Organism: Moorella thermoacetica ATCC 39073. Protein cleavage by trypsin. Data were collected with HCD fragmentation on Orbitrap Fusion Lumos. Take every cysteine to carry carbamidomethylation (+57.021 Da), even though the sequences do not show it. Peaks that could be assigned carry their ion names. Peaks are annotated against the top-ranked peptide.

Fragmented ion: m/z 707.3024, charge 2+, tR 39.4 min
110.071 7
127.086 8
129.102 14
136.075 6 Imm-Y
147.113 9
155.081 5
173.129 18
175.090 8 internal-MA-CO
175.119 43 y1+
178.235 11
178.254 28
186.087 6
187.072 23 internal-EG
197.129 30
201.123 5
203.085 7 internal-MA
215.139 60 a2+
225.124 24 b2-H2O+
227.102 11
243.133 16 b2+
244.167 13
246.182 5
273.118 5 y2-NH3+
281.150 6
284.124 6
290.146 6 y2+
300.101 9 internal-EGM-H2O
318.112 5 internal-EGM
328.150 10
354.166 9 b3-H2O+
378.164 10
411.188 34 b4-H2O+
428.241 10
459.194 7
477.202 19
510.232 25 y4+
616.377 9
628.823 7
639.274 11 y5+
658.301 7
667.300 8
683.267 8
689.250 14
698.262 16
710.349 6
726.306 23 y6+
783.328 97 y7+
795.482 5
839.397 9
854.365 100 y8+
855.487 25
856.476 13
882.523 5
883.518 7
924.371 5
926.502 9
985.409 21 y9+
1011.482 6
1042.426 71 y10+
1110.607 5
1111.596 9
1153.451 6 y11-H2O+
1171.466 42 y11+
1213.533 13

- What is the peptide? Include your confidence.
  ELEGMAGSEGYDR
Posterior probability: 0.99
Could also be: n/a

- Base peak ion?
  At m/z 854.365: y8+, corresponding to the last 8 residues (AGSEGYDR), charge 1+.

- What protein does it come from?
  Copper amine oxidase-like protein (Moth_1004, Q2RJS0), residues 281 to 293 (not unique: other genes encoding it, 3).

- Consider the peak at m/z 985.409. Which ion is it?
  The identity of the m/z 985.409 peak is y9+: the last 9 residues (MAGSEGYDR), charge 1+.